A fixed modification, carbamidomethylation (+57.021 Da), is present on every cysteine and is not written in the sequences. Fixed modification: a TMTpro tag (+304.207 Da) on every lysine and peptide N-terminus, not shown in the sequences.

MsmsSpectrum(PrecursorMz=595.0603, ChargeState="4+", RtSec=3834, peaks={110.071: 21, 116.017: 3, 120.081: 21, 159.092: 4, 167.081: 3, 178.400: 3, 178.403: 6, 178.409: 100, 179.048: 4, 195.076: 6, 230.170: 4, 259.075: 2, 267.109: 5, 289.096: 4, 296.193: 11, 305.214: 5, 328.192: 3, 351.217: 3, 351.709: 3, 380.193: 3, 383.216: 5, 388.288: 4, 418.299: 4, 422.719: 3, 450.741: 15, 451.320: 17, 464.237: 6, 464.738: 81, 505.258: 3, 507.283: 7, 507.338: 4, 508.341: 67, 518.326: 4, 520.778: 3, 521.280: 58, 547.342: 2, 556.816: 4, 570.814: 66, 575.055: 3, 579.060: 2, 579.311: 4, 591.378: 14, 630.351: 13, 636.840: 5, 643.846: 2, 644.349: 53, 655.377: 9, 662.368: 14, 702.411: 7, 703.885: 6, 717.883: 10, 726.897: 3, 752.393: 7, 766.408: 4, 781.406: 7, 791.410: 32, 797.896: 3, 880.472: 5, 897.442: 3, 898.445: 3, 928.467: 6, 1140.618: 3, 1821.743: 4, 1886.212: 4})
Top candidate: LEDEHLVFFCQM(ox)GK
Assignment confidence: 0.99
Elemental formula: C94[13C]14H167N21[15N]4O30S2
Theoretical neutral mass: 2376.2103 Da
Explained intensity: 66%
Cleavages seen: 13 of 13
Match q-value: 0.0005
Source protein: Thiosulfate:glutathione sulfurtransferase (TSTD1, Q8NFU3)
Position in protein: 70-83
Organism: Homo sapiens
Measured neutral mass: 2376.212 Da
Order taken from the database: none
Peak annotations:
110.071,imm H
120.081,imm F
267.109,internal EH
289.096,internal CQ
296.193,y3-CH4SO(2+)
305.214,cleaved tag
328.192,y3(2+)
380.193,internal EHL
418.299,b1
451.320,y1
464.738,b5(2+)
508.341,y2
521.280,b6(2+)
547.342,b2
570.814,b7(2+)
579.060,parent-CH4SO(4+)
579.311,parent-CH4SO(4+) iso1
591.378,y3-CH4SO
644.349,b8(2+)
655.377,y3
662.368,b3
717.883,b9(2+)
766.408,y4-NH3
791.410,b4
797.896,b10(2+)
928.467,b5
1140.618,b7

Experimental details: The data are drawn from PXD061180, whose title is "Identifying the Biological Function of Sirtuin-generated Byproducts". Derived from Homo sapiens. The sample: strain: HCT116; material: cell lysate; extract: soluble fraction after 48-58 °C heat gradient; multiplexed treatments: water control, O-acetyl-ADP-ribose, ADP-ribose, nicotinamide, NAD, AMP (1 mM each). The protease used was trypsin. These are HCD spectra acquired on Orbitrap Fusion Lumos.